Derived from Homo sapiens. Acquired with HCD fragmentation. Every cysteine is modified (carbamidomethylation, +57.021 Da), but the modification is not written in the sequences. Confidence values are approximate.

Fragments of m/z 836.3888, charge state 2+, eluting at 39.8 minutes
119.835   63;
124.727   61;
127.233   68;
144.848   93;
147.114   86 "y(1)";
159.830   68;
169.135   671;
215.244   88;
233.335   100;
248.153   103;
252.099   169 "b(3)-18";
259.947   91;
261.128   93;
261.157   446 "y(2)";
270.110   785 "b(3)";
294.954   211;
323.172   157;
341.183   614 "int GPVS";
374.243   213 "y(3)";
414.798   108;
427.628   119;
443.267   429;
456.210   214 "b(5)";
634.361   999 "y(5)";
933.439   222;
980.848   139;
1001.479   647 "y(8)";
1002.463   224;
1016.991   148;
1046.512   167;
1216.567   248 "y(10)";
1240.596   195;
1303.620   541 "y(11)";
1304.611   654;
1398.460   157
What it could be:
- DGPVSSQGYM(ox)PYLNK (confidence 99%)
Chemical formula: C73H110N18O25S; Precursor error: +1.2 ppm; From protein: Differentially expressed in FDCP 6 homolog (DEF6, Q9H4E7); Species: Homo sapiens; Stretches of unproven order: D1-P3, S6-Q7, G8-M10, P11-Y12